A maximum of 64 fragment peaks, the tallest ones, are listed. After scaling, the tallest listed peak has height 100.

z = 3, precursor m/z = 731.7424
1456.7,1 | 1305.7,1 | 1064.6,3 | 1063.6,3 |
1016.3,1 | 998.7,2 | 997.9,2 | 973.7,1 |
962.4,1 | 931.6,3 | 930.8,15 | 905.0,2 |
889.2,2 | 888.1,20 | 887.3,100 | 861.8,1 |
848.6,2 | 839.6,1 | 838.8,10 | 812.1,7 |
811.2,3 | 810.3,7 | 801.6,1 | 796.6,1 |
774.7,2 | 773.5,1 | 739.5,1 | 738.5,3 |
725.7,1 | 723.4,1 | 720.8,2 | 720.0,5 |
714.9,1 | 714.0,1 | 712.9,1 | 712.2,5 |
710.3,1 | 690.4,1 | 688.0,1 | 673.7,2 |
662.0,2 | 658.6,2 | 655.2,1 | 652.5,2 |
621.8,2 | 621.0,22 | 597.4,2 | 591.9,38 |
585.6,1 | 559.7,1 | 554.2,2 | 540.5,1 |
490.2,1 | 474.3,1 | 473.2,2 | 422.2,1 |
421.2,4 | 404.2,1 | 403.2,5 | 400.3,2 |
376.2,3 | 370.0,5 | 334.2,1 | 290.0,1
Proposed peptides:
1. YGLSPGPVTESTRPVYLK[+229.1629] (confidence 0.90)
PTMs: a TMT 6/10/11-plex tag on K18
Elemental formula: C98[13C]4H162N23[15N]O29
Calculated monoisotopic mass: 2192.2044 Da
Error: +0.4 ppm
Explained intensity: 64%
Protein: Inner nuclear membrane protein Man1 (LEMD3, Q9Y2U8)
Species: Homo sapiens
Observed mass: 2192.205 Da
Order not fixed by the main ion series: Y1-L3, P7-V8, T9-L17
Marked peaks:
- 376.2: y1
- 403.2: b4-H2O
- 404.2: b4-H2O 13C
- 421.2: b4
- 422.2: b4 13C
- 591.9: y14³⁺
- 621.0: y15³⁺
- 712.2: y10²⁺
- 810.3: y12²⁺
- 838.8: y13²⁺
- 887.3: y14²⁺
- 930.8: y15²⁺

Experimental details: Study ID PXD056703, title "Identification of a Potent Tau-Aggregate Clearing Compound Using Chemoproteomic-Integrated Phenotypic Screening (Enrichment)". The sample is from Homo sapiens. Sample details: strain: SH-SY5Y; material: cell lysate; extract: streptavidin enrichment of probe-labelled proteins. The sample was digested using trypsin. The instrument was Orbitrap Fusion Lumos, and the fragmentation method was CID. MS2 resolution: low (0.5 m/z tolerance).